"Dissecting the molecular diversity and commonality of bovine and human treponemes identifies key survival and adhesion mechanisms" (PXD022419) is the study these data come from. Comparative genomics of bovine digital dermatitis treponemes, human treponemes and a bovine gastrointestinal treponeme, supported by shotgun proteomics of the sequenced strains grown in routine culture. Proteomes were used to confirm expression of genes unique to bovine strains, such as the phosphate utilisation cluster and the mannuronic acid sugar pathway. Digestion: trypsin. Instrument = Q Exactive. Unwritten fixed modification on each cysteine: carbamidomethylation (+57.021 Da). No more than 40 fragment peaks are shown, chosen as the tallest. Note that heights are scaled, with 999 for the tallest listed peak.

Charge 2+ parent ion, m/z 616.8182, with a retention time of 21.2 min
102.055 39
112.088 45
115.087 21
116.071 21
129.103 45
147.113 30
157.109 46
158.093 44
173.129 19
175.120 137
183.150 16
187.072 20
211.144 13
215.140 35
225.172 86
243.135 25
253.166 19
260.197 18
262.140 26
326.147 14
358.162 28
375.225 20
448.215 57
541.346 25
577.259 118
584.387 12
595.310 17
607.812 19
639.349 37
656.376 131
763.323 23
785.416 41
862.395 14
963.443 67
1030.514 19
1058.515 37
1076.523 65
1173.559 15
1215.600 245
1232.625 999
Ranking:
#1 RITVADESGER | 0.99
Monoisotopic mass: 1231.6157 Da; Error: +5.0 ppm; Intensity explained: 73%; Bonds covered: 8 of 10; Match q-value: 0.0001; Source protein: DNA-directed RNA polymerase subunit beta (rpoB, A0AA87NM94); Protein positions: 243-253
Marked peaks:
102.055  imm E
112.088  imm R-NH3
157.109  y1-H2O
158.093  y1-NH3
175.120  y1
253.166  b2-NH3
448.215  y4
541.346  b5
577.259  y5
607.812  prec-H2O++
639.349  b6-NH3
656.376  b6
763.323  y7
785.416  b7
862.395  y8
963.443  y9
1030.514  a10
1058.515  b10
1076.523  y10
1232.625  prec